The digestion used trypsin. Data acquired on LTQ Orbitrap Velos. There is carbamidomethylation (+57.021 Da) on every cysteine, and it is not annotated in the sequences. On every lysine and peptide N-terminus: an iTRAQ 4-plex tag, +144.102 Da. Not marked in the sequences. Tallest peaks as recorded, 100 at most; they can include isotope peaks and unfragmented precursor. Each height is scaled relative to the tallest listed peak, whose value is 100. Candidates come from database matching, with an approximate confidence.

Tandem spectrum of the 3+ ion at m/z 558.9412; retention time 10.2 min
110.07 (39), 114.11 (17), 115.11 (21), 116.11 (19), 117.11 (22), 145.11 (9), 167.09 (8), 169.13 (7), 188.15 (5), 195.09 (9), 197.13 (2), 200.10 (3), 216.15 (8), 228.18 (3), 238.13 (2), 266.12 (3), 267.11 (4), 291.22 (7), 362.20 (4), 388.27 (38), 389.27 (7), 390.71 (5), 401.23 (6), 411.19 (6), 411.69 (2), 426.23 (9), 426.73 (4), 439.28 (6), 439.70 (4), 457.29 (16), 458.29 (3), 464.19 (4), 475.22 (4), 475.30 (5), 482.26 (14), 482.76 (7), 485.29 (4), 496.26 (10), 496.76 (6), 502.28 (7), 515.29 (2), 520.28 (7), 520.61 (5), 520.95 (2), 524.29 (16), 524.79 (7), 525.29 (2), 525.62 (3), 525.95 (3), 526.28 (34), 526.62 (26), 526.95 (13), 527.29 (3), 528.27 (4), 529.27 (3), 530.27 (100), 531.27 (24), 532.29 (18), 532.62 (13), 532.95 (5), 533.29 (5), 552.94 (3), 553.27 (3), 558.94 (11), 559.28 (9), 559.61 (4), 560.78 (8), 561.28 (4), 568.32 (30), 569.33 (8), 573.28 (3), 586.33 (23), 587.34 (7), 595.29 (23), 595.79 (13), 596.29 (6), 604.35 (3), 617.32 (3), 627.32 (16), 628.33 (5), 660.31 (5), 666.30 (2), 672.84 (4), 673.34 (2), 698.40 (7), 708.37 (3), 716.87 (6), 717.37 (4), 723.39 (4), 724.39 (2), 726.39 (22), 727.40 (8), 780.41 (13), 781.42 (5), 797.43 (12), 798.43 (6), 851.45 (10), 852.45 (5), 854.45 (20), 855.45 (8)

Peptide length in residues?
It contains 13 residues.

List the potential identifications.
AQGEPVAGHES(+79.97)PK
Reliability: confident, 99%

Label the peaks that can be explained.
291.22 is y(1)+; 388.27 is y(2)+; 411.19 is y(5)++; 439.70 is y(6)++; 475.22 is y(7)++; 573.28 is y(9)++; 216.15 is b(1)+; 401.23 is b(3)+; 530.27 is b(4)+; 627.32 is b(5)+; 726.39 is b(6)+; 797.43 is b(7)+; 854.45 is b(8)+; 496.26 is b(9)++; 560.78 is b(10)++; 457.29 is y(3)-H3PO4+; 586.33 is y(4)-H3PO4+; 666.30 is y(4)-H2O+; 723.39 is y(5)-H3PO4+; 362.20 is y(5)-H3PO4++; 390.71 is y(6)-H3PO4++; 851.45 is y(7)-H3PO4+; 426.23 is y(7)-H3PO4++; 524.29 is y(9)-H3PO4++; 617.32 is y(11)-H3PO4++; 708.37 is b(6)-H2O+; 595.29 is b(11)-H3PO4++; 188.15 is a(1)+; 502.28 is a(4)+; 698.40 is a(6)+; 526.28 is p-H3PO4+++; 552.94 is p-H2O+++; 558.94 is p+++; 167.09 is int(GH-CO); 169.13 is int(PV-CO); 195.09 is int(GH); 197.13 is int(PV); 266.12 is int(AGH); 267.11 is int(HE); 110.07 is imm(H); 145.11 is whole tag; 114.11 is reporter; 115.11 is reporter; 116.11 is reporter; 117.11 is reporter; 389.27 is y(2)+ isotope; 411.69 is y(5)++ isotope; 426.73 is y(7)-H3PO4++ isotope; 458.29 is y(3)-H3PO4+ isotope; 496.76 is b(9)++ isotope; 524.79 is y(9)-H3PO4++ isotope; 525.29 is y(9)-H3PO4++ 2nd isotope; 526.62 is p-H3PO4+++ isotope; 526.95 is p-H3PO4+++ 2nd isotope; 527.29 is p-H3PO4+++ 3rd isotope; 531.27 is b(4)+ isotope; 553.27 is p-H2O+++ isotope; 559.28 is p+++ isotope; 559.61 is p+++ 2nd isotope; 561.28 is b(10)++ isotope; 587.34 is y(4)-H3PO4+ isotope; 595.79 is b(11)-H3PO4++ isotope; 596.29 is b(11)-H3PO4++ 2nd isotope; 628.33 is b(5)+ isotope; 724.39 is y(5)-H3PO4+ isotope; 727.40 is b(6)+ isotope; 798.43 is b(7)+ isotope; 852.45 is y(7)-H3PO4+ isotope; 855.45 is b(8)+ isotope